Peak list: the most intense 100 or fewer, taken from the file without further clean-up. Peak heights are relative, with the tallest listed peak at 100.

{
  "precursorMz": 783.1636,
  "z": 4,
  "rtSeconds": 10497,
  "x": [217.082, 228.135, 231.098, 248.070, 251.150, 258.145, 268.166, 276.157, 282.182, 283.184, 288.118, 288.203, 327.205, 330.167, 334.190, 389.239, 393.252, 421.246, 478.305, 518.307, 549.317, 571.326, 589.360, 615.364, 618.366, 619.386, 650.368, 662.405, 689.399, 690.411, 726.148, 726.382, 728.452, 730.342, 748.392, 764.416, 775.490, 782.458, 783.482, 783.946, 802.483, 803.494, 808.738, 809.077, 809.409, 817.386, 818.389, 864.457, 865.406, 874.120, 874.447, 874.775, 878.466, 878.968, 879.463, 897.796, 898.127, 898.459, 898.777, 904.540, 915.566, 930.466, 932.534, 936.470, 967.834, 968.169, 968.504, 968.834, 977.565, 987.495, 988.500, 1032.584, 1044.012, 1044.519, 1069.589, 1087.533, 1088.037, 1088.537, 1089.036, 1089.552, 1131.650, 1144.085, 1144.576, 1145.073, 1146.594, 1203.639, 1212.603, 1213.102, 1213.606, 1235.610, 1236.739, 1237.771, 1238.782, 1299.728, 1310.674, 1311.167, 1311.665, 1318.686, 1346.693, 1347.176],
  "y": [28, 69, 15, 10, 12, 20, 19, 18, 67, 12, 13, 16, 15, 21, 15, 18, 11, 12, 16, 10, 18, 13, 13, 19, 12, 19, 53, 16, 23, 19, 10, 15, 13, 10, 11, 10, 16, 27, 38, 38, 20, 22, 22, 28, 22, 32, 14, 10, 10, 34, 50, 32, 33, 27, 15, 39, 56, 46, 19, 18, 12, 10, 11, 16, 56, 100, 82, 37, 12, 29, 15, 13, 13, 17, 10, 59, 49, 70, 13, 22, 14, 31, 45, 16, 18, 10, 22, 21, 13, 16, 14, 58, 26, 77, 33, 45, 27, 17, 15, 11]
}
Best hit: QVPIAPVHLSSEDGGDRLSTHELTSLLEK picked at isotope +1
ID confidence: 90%
Competing matches: none found
Modified residues: none | Molecular formula: C135H222N38O47 | Backbone bonds with an ion: 16 of 28 | From protein: Myosin phosphatase Rho-interacting protein (MPRIP, Q6WCQ1) | Residues: 653-681 | Taxon: Homo sapiens | Residues whose order the peaks leave open: Q1-V2, P3-I4, P6-V7, S11-D13, G14-L18, S19-T20, S25-L26, E28-K29
Fragment assignments: 276.16: y2, 389.24: y3, 589.36: y5, 690.41: y6, 803.49: y7, 932.53: y8, 1069.59: y9, 878.47: y16++, 1044.01: y19++, 1087.53: y20++, 1144.09: y21++, 1212.60: y22++, 808.74: y22+++, 1310.67: y24++, 874.12: y24+++, 897.80: y25+++, 967.83: y27+++, 228.14: b2, 936.47: b18++, 258.15: y2-H2O, 421.25: b4-NH3, 268.17: int APV, 282.18: int PIA, 334.19: int PVH, 478.31: int PIAPV, 615.36: int PIAPVH, 283.18: int PIA iso1, 809.08: y22+++ iso1, 809.41: y22+++ iso2, 874.45: y24+++ iso1, 874.78: y24+++ iso2, 878.97: y16++ iso1, 879.46: y16++ iso2, 898.13: y25+++ iso1, 898.46: y25+++ iso2, 968.17: y27+++ iso1, 968.50: y27+++ iso2, 968.83: y27+++ iso3, 1044.52: y19++ iso1, 1088.04: y20++ iso1, 1088.54: y20++ iso2, 1089.04: y20++ iso3, 1213.10: y22++ iso1, 1213.61: y22++ iso2, 1311.17: y24++ iso1, 1311.67: y24++ iso2

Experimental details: Taxonomy: Homo sapiens. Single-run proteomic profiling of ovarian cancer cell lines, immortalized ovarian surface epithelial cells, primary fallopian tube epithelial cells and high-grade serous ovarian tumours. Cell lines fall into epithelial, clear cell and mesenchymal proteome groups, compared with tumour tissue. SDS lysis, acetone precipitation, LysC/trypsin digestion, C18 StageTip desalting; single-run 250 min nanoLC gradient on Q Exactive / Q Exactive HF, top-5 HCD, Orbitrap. Conditions of this sample: material: cell line; strain: OVCAR5. The proteins had been digested by trypsin. Note that fragmentation was by HCD.